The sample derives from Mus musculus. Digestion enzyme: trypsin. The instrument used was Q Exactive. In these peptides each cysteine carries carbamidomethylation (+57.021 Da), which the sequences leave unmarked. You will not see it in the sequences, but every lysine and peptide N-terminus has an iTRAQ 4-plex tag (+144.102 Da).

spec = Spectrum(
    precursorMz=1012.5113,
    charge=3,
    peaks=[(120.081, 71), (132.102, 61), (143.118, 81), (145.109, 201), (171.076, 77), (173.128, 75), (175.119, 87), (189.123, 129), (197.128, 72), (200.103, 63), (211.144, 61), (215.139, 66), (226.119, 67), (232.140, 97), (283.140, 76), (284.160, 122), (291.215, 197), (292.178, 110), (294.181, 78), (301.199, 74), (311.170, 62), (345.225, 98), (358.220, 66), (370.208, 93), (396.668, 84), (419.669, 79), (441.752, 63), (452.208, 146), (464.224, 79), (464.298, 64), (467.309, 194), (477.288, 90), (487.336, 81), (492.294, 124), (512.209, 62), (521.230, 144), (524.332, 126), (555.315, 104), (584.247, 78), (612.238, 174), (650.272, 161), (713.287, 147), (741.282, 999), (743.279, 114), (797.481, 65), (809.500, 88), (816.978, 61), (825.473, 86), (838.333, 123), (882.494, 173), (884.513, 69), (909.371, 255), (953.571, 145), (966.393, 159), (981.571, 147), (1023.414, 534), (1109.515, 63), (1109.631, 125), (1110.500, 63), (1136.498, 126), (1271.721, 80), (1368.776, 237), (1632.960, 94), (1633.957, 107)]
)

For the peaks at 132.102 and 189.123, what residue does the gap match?
Taking the difference yields 57.021, in agreement with glycine (G), residue mass 57.021.

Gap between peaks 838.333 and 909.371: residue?
A difference of 71.038 is observed; it matches alanine (A), residue mass 71.037.

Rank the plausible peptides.
FCCEPAGGLTSLTEPPKGPGFGVQAGL
Confidence: 99%
Close rivals: none

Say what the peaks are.
741.282: b4
1023.414: b8
909.371: b6
1368.776: y13
145.109: tag ion
467.309: int(PPK)
612.238: b3
966.393: b7
713.287: a4
452.208: b2
189.123: y2
524.332: int(PPKG)
1136.498: b9
838.333: b5
292.178: b1
370.208: y4-H2O
1271.721: y12
584.247: a3
283.140: int(PAGG)
197.128: int(LT-H2O)
120.081: imm. F
226.119: int(PAG)
215.139: int(LT)
200.103: int(QA)
132.102: y1

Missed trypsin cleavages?
1 missed: after K17.